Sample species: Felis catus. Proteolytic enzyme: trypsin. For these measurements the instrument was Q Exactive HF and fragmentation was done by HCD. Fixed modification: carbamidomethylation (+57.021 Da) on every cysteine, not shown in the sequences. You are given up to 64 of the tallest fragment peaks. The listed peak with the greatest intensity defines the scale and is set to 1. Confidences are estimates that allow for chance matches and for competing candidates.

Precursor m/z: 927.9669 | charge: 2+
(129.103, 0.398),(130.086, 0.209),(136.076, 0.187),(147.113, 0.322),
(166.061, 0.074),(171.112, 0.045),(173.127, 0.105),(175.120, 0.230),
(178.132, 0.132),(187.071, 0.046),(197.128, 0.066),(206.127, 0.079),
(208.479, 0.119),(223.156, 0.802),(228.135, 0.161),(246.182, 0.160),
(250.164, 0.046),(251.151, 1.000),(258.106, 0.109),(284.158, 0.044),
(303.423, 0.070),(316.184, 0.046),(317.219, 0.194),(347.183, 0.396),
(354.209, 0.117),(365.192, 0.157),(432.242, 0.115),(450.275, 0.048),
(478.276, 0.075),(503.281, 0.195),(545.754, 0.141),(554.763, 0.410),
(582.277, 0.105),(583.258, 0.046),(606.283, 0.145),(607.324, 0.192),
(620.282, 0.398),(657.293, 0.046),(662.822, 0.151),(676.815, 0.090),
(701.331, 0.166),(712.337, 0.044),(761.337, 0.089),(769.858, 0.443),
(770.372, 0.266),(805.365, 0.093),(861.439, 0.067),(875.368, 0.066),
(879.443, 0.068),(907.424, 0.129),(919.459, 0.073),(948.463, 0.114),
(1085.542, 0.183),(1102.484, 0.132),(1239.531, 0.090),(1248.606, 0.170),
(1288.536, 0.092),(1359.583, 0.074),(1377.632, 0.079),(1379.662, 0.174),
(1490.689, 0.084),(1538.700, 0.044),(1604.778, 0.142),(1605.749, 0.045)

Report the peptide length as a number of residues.
It has 16 residues.

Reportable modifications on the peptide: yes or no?
Nope.

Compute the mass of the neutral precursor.
Using (m/z − 1.00728) × 2, the mass is 1853.919 Da.

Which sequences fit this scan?
1. HLNLEYHSNMIADAVK, 0.99

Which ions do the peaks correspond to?
129.10 is y1-H2O; 130.09 is y1-NH3; 136.08 is immonium Y; 147.11 is y1; 171.11 is internal AV; 187.07 is internal AD; 223.16 is a2; 228.14 is internal LN; 246.18 is y2; 251.15 is b2; 258.11 is internal ADA; 317.22 is y3; 347.18 is b3-H2O; 365.19 is b3; 432.24 is y4; 478.28 is b4; 503.28 is y5; 545.75 is b9-H2O++; 554.76 is b9++; 607.32 is b5; 620.28 is b10++; 676.82 is b11++; 712.34 is b12++; 761.34 is b13-NH3++; 769.86 is b13++; 770.37 is b6; 805.37 is b14++; 861.44 is y8; 919.46 is precursor-NH3++; 1085.54 is y10; 1248.61 is y11; 1377.63 is y12; 1538.70 is b13; 1604.78 is y14

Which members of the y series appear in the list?
y1, y2, y3, y4, y5, y8, y10, y11, y12 and y14.

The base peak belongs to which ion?
You are looking at b2 at m/z 251.151, which corresponds to the first 2 residues (HL), charge 1+.